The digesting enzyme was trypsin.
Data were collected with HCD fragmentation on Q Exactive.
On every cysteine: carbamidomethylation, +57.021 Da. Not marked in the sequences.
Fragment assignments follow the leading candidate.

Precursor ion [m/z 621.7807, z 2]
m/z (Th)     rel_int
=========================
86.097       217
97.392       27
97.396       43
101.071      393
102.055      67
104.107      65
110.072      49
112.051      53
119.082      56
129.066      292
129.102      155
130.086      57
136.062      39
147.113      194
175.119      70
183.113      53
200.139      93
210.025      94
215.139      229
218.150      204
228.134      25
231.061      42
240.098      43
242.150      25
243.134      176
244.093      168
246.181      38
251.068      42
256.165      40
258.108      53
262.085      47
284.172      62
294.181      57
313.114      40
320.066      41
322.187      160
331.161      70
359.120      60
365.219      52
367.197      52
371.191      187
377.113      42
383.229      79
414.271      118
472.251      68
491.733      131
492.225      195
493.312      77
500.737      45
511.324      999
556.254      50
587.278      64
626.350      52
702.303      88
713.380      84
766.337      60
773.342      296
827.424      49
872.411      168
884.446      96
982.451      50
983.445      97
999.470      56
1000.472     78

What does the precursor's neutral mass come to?
That works out to 1241.547 Da: (m/z − 1.00728) × 2.

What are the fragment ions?
a2 at 101.071 | b2 at 129.066 | y1-H2O at 129.102 | y1-NH3 at 130.086 | y1 at 147.113 | y2-H2O at 200.139 | y2 at 218.150 | int DN[Deamidated] at 231.061 | b3 at 244.093 | int PPV at 294.181 | b4 at 359.120 | int PPVA at 365.219 | y4 at 414.271 | y5 at 511.324 | y6 at 626.350 | y7 at 713.380 | y8 at 827.424 | y9 at 884.446 | y10-NH3 at 982.451 | y10 at 999.470

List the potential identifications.
- GADN[Deamidated]GNSDPPVAK 90%

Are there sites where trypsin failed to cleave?
There are none.